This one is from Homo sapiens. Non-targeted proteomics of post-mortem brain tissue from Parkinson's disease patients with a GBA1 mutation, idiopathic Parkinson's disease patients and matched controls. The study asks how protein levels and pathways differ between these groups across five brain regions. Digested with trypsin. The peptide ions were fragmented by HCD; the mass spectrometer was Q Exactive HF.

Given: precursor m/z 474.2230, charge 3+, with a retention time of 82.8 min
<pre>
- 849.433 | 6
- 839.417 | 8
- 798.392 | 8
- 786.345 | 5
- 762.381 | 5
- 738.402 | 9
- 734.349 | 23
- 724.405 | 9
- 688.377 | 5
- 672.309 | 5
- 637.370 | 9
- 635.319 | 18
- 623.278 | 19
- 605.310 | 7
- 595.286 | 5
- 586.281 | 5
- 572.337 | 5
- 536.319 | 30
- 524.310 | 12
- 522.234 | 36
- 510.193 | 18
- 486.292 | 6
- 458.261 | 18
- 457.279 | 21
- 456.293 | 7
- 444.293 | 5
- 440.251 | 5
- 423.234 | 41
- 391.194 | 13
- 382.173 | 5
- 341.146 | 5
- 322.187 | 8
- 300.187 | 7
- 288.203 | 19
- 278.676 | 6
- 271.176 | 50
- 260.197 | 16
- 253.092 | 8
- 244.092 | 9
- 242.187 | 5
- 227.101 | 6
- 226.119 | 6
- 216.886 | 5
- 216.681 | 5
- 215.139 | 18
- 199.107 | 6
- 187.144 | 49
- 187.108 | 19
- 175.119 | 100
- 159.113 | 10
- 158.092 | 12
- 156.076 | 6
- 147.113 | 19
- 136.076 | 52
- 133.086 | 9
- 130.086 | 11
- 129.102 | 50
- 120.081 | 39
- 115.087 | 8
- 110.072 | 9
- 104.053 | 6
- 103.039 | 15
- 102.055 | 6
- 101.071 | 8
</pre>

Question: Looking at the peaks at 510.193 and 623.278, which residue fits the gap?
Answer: Gap 113.085: leucine or isoleucine (L/I), residue mass 113.084.

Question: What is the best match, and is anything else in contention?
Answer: DHEQLYIMSER
Probability correct: 99%
Next best: none

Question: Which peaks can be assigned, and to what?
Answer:
175.119,y1
391.194,y3
522.234,y4
635.319,y5
253.092,b2
510.193,b4
623.278,b5
786.345,b6
158.092,y1-17
595.286,a5
101.071,Imm-Q
102.055,Imm-E
104.053,Imm-M
110.072,Imm-H
136.076,Imm-Y